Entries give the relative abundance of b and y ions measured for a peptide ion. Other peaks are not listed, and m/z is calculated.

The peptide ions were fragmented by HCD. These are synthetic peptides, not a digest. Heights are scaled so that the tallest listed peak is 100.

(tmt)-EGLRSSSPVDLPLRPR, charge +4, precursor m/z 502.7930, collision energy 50
<pre>
m=175.119;h=88.8 [y1]
m=214.640;h=2.0 [y3 2+]
m=271.182;h=8.2 [y4 2+]
m=272.172;h=87.7 [y2]
m=319.708;h=96.9 [y5 2+]
m=343.213;h=26.5 [b4 2+]
m=359.213;h=52.1 [b1]
m=376.250;h=64.3 [y6 2+]
m=386.729;h=4.1 [b5 2+]
m=416.234;h=100.0 [b2]
m=428.273;h=7.1 [y3]
m=430.245;h=23.5 [b6 2+]
m=433.764;h=4.1 [y7 2+]
m=473.761;h=94.9 [b7 2+]
m=522.288;h=10.2 [b8 2+]
m=529.318;h=45.9 [b3]
m=531.825;h=6.1 [y9 2+]
m=541.357;h=14.3 [y4]
m=571.822;h=8.2 [b9 2+]
m=629.335;h=39.8 [b10 2+]
m=638.410;h=38.8 [y5]
m=751.494;h=10.2 [y6]
m=859.484;h=4.1 [b6]
m=866.521;h=4.1 [y7]
m=946.516;h=4.1 [b7]
m=965.589;h=2.0 [y8]
m=1257.664;h=4.1 [b10]
</pre>

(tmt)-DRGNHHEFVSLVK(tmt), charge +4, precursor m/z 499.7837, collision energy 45
<pre>
m=316.165;h=7.0 [b6 3+]
m=336.685;h=5.0 [b4 2+]
m=345.197;h=48.0 [b1]
m=359.179;h=16.0 [b7 3+]
m=376.276;h=100.0 [y1]
m=405.214;h=47.0 [b5 2+]
m=408.202;h=6.0 [b8 3+]
m=473.744;h=46.0 [b6 2+]
m=475.344;h=44.0 [y2]
m=499.279;h=3.0 [y11 3+]
m=501.298;h=2.0 [b2]
m=538.265;h=48.0 [b7 2+]
m=588.428;h=9.0 [y3]
m=611.799;h=8.0 [b8 2+]
m=661.334;h=2.0 [b9 2+]
m=672.363;h=5.0 [b4]
m=675.460;h=11.0 [y4]
m=809.422;h=14.0 [b5]
</pre>

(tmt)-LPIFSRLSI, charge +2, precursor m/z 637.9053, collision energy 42
<pre>
m=132.102;h=5.0 [y1]
m=219.134;h=13.0 [y2]
m=343.254;h=100.0 [b1]
m=440.307;h=8.0 [b2]
m=472.300;h=18.0 [b6 2+]
m=488.319;h=4.0 [y4]
m=528.842;h=2.0 [b7 2+]
m=553.391;h=37.0 [b3]
m=572.358;h=6.0 [b8 2+]
m=575.351;h=6.0 [y5]
m=700.460;h=14.0 [b4]
m=722.420;h=13.0 [y6]
m=787.492;h=6.0 [b5]
m=835.504;h=6.0 [y7]
m=932.556;h=71.0 [y8]
</pre>

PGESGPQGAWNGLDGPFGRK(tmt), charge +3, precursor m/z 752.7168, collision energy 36
<pre>
m=155.081;h=28.0 [b2]
m=284.124;h=24.0 [b3]
m=371.156;h=9.0 [b4]
m=376.276;h=41.0 [y1]
m=428.178;h=6.0 [b5]
m=445.774;h=100.0 [y6 2+]
m=503.288;h=5.0 [y7 2+]
m=588.340;h=10.0 [y9 2+]
m=645.362;h=14.0 [y10 2+]
m=738.401;h=33.0 [y11 2+]
m=773.920;h=11.0 [y12 2+]
m=802.431;h=35.0 [y13 2+]
m=866.460;h=10.0 [y14 2+]
m=890.541;h=38.0 [y6]
m=914.986;h=15.0 [y15 2+]
m=943.497;h=17.0 [y16 2+]
m=1005.568;h=10.0 [y7]
m=1080.045;h=6.0 [y19 2+]
m=1175.673;h=6.0 [y9]
m=1289.716;h=4.0 [y10]
m=1475.796;h=3.0 [y11]
</pre>

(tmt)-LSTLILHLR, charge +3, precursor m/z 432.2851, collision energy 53
<pre>
m=175.119;h=87.0 [y1]
m=213.135;h=15.0 [y3 2+]
m=288.203;h=38.0 [y2]
m=343.254;h=97.0 [b1]
m=425.262;h=19.0 [y3]
m=430.286;h=100.0 [b2]
m=531.334;h=42.0 [b3]
m=538.346;h=11.0 [y4]
m=644.418;h=3.0 [b4]
m=651.430;h=2.0 [y5]
</pre>

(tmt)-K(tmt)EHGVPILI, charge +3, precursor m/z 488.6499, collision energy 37
<pre>
m=132.102;h=8.0 [y1]
m=245.186;h=7.0 [y2]
m=358.739;h=3.0 [b2 2+]
m=427.268;h=6.0 [b3 2+]
m=455.779;h=43.0 [b4 2+]
m=505.313;h=100.0 [b5 2+]
m=553.840;h=20.0 [b6 2+]
m=610.382;h=20.0 [b7 2+]
m=666.924;h=1.0 [b8 2+]
m=910.551;h=1.0 [b4]
m=1009.620;h=2.0 [b5]
</pre>

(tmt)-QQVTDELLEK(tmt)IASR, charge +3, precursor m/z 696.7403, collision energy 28
<pre>
m=175.119;h=19.0 [y1]
m=358.229;h=16.0 [b1]
m=402.269;h=30.0 [y5 2+]
m=486.287;h=6.0 [b2]
m=579.874;h=30.0 [y8 2+]
m=585.356;h=12.0 [b3]
m=644.395;h=100.0 [y9 2+]
m=686.403;h=5.0 [b4]
m=752.433;h=11.0 [y11 2+]
m=801.430;h=38.0 [b5]
m=801.967;h=8.0 [y12 2+]
m=821.974;h=15.0 [b10 2+]
m=865.996;h=19.0 [y13 2+]
m=878.516;h=16.0 [b11 2+]
m=914.035;h=8.0 [b12 2+]
m=930.473;h=19.0 [b6]
m=957.551;h=13.0 [b13 2+]
m=1043.557;h=6.0 [b7]
m=1045.657;h=7.0 [y7]
</pre>

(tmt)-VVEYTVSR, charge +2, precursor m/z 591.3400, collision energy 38
<pre>
m=175.119;h=100.0 [y1]
m=262.151;h=15.0 [y2]
m=329.239;h=77.0 [b1]
m=361.219;h=9.0 [y3]
m=427.224;h=1.0 [y7 2+]
m=428.307;h=35.0 [b2]
m=462.267;h=9.0 [y4]
m=557.350;h=78.0 [b3]
m=625.330;h=44.0 [y5]
m=720.413;h=44.0 [b4]
m=754.373;h=18.0 [y6]
m=821.461;h=49.0 [b5]
m=853.441;h=46.0 [y7]
m=920.529;h=10.0 [b6]
</pre>